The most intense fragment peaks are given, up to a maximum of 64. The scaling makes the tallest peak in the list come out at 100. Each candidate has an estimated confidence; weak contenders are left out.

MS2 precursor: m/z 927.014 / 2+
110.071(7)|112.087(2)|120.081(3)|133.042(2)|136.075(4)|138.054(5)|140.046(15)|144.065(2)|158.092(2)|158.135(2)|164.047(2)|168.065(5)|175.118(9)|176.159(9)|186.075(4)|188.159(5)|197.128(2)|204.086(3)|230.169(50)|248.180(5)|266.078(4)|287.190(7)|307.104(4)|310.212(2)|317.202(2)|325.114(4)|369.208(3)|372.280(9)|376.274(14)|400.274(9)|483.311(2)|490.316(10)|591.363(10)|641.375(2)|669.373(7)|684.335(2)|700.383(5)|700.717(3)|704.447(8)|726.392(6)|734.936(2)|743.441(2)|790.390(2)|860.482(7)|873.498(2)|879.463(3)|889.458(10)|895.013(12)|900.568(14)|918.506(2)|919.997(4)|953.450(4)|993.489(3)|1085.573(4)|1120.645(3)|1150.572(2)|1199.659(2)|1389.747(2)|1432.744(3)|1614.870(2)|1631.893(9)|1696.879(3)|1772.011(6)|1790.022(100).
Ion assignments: tag ion at 230.169, y1 at 376.274, y6 at 900.568, prec-CH4SO++ at 895.013, y3 at 591.363, y2 at 490.316, b7-CH4SO at 889.458, b2 at 400.274, a2 at 372.280, y4 at 704.447, b1 at 287.190, b5-CH4SO at 669.373, b6-CH4SO at 726.392, b7 at 953.450, b9-CH4SO at 1085.573, imm. Y at 136.075, y8 at 1120.645, b3-CH4SO at 483.311, prec-NH3++ at 918.506, b6 at 790.390, y11-CH4SO at 1389.747, internal PVL at 310.212
Candidate: (tmt)-GLM(ox)GEGYPVLTNK(tmt) 99%
Calculated mass: 1852.0170 Da; Cleavages seen: 9 of 12; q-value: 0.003; Source protein: Ciliary microtubule inner protein 2A-C-like domain-containing protein (NEMVEDRAFT_v1g219959, A7SZG1); Measured neutral mass: 1852.013 Da; Order not shown by the fragments: M3-E5, P8-V9

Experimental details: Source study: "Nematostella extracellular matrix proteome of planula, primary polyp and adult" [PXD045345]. Source species: Nematostella vectensis. Conditions of this sample: material: decellularized mesoglea (extracellular matrix). For digestion, trypsin was used. Recorded on Q Exactive.